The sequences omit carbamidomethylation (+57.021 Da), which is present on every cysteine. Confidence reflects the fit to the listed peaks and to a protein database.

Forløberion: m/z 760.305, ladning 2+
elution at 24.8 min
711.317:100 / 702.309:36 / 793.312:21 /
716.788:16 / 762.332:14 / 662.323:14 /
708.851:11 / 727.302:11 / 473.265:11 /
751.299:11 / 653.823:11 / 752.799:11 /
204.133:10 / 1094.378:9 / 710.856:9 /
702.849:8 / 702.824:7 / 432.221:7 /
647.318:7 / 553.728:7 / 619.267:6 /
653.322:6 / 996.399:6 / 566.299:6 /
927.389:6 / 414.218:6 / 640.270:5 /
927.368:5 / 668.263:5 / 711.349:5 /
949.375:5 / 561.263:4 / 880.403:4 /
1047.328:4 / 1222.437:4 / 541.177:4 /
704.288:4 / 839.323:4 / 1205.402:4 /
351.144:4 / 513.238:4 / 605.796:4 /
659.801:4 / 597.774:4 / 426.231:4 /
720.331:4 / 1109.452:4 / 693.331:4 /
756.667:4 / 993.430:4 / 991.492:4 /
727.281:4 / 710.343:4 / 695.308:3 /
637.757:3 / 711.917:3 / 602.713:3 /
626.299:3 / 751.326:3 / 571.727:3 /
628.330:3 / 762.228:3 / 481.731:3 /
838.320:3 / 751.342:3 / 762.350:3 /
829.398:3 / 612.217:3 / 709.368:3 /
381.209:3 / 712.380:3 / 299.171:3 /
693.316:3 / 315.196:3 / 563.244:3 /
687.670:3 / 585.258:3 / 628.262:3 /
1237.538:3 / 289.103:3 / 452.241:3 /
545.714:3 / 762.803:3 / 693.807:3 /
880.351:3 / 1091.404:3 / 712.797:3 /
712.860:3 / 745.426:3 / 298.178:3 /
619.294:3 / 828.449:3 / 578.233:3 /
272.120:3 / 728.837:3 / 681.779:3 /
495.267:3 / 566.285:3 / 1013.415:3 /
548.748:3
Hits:
- SPLQS[+79.9663]AESS[+79.9663]PTAGK - 95%
Mods: phosphorylation on S5 and phosphorylation on S9
Formula: C56H96N16O29P2
Taxon: Homo sapiens
Order taken from the database: A6-E7, P10-A12, G13-K14
Fragment matches:
- y2, 204.13
- y5, 473.27
- y6, 640.27
- y7, 727.30
- y9, 927.39
- y10, 1094.38
- y11, 1222.44
- y12^2, 668.26
- y13^2, 716.79
- b3, 298.18
- b4, 426.23
- b7, 793.31
- b8, 880.35
- b9, 1047.33
- y8-H2O, 838.32
- y8-NH3, 839.32
- y9-H3PO4, 829.40
- y10-H3PO4, 996.40
- y11-NH3, 1205.40
- y11-H2O^2, 602.71
- y12-H3PO4, 1237.54
- y12-H3PO4^2, 619.27
- b6-H3PO4, 566.30
- b9-H3PO4, 949.38
- precursor-H3PO4^2, 711.32
- precursor-H2O^2, 751.30

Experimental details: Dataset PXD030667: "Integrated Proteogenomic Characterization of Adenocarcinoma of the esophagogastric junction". Species: Homo sapiens. Proteolysis: trypsin. Acquisition instrument: autoflex.